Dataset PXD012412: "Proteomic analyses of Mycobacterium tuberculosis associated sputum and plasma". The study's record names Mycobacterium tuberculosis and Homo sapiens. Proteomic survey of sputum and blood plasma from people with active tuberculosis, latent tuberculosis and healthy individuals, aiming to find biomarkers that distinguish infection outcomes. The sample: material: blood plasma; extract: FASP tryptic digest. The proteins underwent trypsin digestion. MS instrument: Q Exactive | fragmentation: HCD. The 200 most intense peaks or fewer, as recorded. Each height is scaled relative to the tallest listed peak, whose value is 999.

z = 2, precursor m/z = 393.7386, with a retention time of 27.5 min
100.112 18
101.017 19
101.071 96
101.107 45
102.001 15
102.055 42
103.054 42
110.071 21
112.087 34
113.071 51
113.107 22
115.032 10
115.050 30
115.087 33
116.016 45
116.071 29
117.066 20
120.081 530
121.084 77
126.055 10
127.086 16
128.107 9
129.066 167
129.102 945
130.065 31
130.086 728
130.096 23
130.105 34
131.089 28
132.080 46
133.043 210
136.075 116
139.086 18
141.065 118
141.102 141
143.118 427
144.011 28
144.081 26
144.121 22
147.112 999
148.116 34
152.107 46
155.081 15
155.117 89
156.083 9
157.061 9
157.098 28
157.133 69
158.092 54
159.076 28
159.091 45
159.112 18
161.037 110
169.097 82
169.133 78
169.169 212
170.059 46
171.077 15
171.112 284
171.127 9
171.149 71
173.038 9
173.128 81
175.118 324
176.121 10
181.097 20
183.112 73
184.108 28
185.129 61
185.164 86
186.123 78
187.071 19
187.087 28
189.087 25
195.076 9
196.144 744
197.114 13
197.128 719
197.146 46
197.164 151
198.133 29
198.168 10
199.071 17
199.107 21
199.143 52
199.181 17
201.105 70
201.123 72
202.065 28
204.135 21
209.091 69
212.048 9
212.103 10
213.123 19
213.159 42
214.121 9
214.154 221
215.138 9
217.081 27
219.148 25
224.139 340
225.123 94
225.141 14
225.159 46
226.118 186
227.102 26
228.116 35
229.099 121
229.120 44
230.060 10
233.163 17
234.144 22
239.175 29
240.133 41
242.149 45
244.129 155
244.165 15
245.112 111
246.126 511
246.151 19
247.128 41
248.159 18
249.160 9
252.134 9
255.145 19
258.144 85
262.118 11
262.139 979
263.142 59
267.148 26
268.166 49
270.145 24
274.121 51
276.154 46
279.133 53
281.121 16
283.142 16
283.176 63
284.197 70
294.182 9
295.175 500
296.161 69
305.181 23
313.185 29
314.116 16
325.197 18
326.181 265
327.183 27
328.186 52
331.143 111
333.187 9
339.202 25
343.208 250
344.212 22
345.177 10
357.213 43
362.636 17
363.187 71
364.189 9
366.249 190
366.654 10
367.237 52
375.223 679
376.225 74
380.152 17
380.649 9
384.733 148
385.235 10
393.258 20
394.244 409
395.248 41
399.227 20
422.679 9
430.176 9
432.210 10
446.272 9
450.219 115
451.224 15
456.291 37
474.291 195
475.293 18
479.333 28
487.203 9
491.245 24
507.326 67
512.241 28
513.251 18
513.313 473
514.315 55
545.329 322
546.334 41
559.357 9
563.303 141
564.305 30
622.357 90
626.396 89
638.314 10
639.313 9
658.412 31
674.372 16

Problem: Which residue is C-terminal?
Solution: K, lysine.

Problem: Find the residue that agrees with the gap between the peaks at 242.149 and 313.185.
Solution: With a residue mass of 71.037, alanine (A) matches the gap of 71.036.

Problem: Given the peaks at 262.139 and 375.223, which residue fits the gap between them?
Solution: The peaks are 113.084 apart, matching leucine or isoleucine (L/I) with residue mass 113.084.

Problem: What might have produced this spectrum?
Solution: QLAVLDK
How sure: firm

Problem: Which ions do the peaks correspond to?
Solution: 147.112 = y1+ | 262.139 = y2+ | 129.102 = y1-H2O+ | 130.086 = y1-NH3+ | 375.223 = y3+ | 295.175 = b3-H2O+ | 224.139 = b2-H2O+ | 545.329 = y5+ | 214.154 = a2+ | 474.291 = y4+ | 244.129 = y2-H2O+ | 384.733 = p-H2O++ | 245.112 = y2-NH3+ | 101.071 = a1+ | 225.123 = b2-NH3+ | 622.357 = b6-H2O+ | 376.225 = y3+ iso1 | 284.197 = internal LAV | 296.161 = b3-NH3+ | 507.326 = b5-H2O+ | 263.142 = y2+ iso1 | 328.186 = internal VLD | 242.149 = b2+ | 101.107 = imm. K | 357.213 = y3-H2O+ | 546.334 = y5+ iso1 | 148.116 = y1+ iso1 | 658.412 = y6+ | 313.185 = b3+ | 131.089 = y1-NH3+ iso1 | 475.293 = y4+ iso1 | 225.141 = b2-H2O+ iso1 | 385.235 = p-H2O++ iso1